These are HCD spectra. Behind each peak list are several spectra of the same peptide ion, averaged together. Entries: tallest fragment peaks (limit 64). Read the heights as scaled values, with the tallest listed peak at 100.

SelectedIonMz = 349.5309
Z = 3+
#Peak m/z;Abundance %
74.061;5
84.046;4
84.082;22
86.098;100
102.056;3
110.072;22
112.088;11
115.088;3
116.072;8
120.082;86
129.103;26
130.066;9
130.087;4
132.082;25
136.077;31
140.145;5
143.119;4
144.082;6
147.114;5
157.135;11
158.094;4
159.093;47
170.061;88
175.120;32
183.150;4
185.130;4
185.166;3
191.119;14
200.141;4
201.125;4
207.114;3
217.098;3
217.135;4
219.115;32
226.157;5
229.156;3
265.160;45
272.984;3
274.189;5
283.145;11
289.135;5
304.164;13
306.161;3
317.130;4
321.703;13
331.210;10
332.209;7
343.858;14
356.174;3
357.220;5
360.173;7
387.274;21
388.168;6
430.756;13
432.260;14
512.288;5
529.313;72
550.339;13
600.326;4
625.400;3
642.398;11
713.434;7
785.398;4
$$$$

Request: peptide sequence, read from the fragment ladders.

Precursor (3+) at m/z 349.5309: neutral mass 1045.571 Da.

y series from the C-terminal end, starting value H2O + H+ (19.018):
y1 175.120: +156.102 = R
y2 304.164: +129.044 = E
y3 432.260: +128.096 = K
y4 529.313: +97.053 = P
y5 642.398: +113.085 = L/I
y6 713.434: +71.036 = A
MH+ - last y ion: 333.14 = perhaps F + W (order unknown)

Result: (333.14 Da)ALPKER, incomplete where a mass is shown. L stands for leucine or isoleucine, which have the same mass.

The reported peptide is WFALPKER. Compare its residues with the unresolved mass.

The gap of 333.14 is WF, calculated 333.148.
Total: 1045.571 Da calculated, 1045.571 Da from the precursor.

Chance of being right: 0.99
Fragment assignments: Imm-E-18 at 84.046, Imm-K-17 at 84.082, Imm-L/I at 86.098, Imm-E at 102.056, Imm-R-17 at 112.088, Imm-F at 120.082, int(AL-28) at 157.135, y1-17 at 158.094, Imm-W at 159.093, y1 at 175.120, int(AL) at 185.130, int(FA-28) at 191.119, int(FA) at 219.115, int(PK) at 226.157, y4^2 at 265.160, y2 at 304.164, a2 at 306.161, y5^2 at 321.703, precursor-17^3 at 343.858, y6^2 at 357.220, y7^2 at 430.756, y3 at 432.260, y4-17 at 512.288, y4 at 529.313, y5 at 642.398, y6 at 713.434